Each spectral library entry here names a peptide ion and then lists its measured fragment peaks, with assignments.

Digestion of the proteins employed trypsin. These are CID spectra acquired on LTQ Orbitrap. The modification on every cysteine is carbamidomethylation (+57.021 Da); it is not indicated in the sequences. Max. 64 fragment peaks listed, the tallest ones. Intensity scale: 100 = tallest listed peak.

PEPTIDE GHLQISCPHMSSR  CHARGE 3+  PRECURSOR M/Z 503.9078
492.561	100
492.227	64
658.816	43 (y11(2+)+i)
658.315	37 (y11(2+))
593.761	16 (y10-NH3(2+)+i)
195.088	13 (b2)
593.260	12 (y10-NH3(2+))
308.172	12 (b3)
537.744	12 (y9(2+))
714.334	11 (y6)
592.768	10 (y10-H2O(2+))
481.202	10 (y8(2+))
480.223	7 (y4)
601.773	7 (y10(2+))
357.671	6 (y6(2+))
290.161	5 (b3-H2O)
349.183	5 (y3)
178.061	5
961.395	4 (y8)
437.686	4 (y7(2+))
549.314	4 (b5)
436.230	3 (b4)
309.145	3 (y5(2+))
556.301	3
485.233	3 (y12(3+)+i)
669.864	3
242.149	2 (int(LQ))
1075.481	2 (y9+i)
1074.479	2 (y9)
484.899	2 (y12(3+))
640.796	2
617.282	2 (y5)
874.364	2 (y7)
636.346	1 (b6)
492.267	1
516.248	1 (b9(2+)+i)
167.093	1 (a2)
515.747	1 (b9(2+))
486.559	1
Assignment confidence: near certain